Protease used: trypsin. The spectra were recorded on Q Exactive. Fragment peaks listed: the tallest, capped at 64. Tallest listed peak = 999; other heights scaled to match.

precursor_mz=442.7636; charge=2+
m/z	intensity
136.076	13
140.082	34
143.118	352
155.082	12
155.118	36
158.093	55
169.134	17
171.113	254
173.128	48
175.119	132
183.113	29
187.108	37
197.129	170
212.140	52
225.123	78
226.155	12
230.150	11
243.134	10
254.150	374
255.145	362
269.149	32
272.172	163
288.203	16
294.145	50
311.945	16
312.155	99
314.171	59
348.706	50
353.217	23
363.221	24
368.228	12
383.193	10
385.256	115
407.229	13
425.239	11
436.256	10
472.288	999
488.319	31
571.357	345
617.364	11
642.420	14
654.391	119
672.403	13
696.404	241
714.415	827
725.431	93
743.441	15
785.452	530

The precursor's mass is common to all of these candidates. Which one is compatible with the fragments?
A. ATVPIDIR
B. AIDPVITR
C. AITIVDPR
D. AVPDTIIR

Which one? D, AVPDTIIR. Totals of matched b and y ions: 2 for A, 2 for B, 2 for C and 6 for D.

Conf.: 0.95
Peak annotations:
  714.415 y6+
  143.118 a2+
  171.113 b2+
  696.404 y6-H2O+
  175.119 y1+
  312.155 VPD internal
  158.093 y1-NH3+
  348.706 y6-H2O++
  288.203 y2+
  617.364 y5+
  383.193 b4+